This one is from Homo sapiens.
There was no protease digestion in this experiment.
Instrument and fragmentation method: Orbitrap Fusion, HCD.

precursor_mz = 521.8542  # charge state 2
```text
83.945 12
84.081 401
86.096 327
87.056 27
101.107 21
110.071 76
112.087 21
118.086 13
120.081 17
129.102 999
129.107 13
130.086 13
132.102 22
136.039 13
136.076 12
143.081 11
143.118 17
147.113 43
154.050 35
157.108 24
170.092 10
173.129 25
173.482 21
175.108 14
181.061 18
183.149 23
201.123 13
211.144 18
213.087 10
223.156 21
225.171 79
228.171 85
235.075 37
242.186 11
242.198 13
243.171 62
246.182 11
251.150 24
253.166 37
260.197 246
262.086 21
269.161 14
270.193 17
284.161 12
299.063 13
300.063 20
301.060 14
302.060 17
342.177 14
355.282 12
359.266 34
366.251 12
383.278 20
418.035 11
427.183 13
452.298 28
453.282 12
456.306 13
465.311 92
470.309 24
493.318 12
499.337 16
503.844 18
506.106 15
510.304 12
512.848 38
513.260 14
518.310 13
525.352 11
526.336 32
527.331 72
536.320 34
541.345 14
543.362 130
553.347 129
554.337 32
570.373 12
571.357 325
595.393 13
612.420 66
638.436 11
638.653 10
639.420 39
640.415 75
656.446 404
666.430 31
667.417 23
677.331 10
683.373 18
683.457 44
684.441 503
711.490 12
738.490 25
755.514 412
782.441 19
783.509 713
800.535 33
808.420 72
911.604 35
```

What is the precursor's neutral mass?
1041.694 Da, found by subtracting 1.00728 from the m/z and multiplying the difference by 2.

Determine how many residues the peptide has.
9 residues in total.

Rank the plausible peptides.
RIISTIVKL, firm, 99%

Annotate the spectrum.
imm K-NH3	84.08
imm L/I	86.10
imm K	101.11
imm R-NH3	112.09
y1	132.10
int(IS-CO)	173.13
int(IS)	201.12
int(VK)	228.17
y2-H2O	242.19
a2	242.20
y2-NH3	243.17
b2-NH3	253.17
y2	260.20
b2	270.19
a3	355.28
y3	359.27
b3-NH3	366.25
b3	383.28
b4-H2O	452.30
b4-NH3	453.28
b8 2+	456.31
b4	470.31
p-H2O 2+	512.85
a5	543.36
b5-H2O	553.35
b5	571.36
a6	656.45
b6-H2O	666.43
b6-NH3	667.42
b6	684.44
a7	755.51
b7	783.51
b8	911.60